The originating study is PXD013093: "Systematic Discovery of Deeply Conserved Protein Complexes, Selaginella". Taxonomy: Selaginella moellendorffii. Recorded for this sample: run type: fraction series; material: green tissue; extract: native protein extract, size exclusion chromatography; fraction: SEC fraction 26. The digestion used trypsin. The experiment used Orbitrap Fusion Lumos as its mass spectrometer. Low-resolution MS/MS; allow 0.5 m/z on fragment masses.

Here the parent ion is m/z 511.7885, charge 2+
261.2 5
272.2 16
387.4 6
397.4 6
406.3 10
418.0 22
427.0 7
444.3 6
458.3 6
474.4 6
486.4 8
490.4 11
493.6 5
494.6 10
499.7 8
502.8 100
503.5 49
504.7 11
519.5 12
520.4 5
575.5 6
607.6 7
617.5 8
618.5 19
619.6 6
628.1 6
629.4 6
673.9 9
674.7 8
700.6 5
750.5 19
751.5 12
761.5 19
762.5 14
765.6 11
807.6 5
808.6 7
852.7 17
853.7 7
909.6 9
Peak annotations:
  406.3 y3 +MQK
  519.5 y4 +L
  618.5 y5 +V
  765.6 y6 +F
  852.7 y7 +S
  427.0 y7++
  909.6 y8 +G
  617.5 b6
  418.0 y7-H2O++
  387.4 b4-H2O
  486.4 b5-H2O
  502.8 p-H2O++
  520.4 y4 isotope
  619.6 y5 isotope
  853.7 y7 isotope
Best candidate: LGSFVLMQK 99%
Elemental formula: C47H79N11O12S
Calculated monoisotopic mass: 1021.5630 Da
Intensity explained: 49%
Bond coverage: 6 of 8
Species: Selaginella moellendorffii
Stretches of unproven order: M7-K9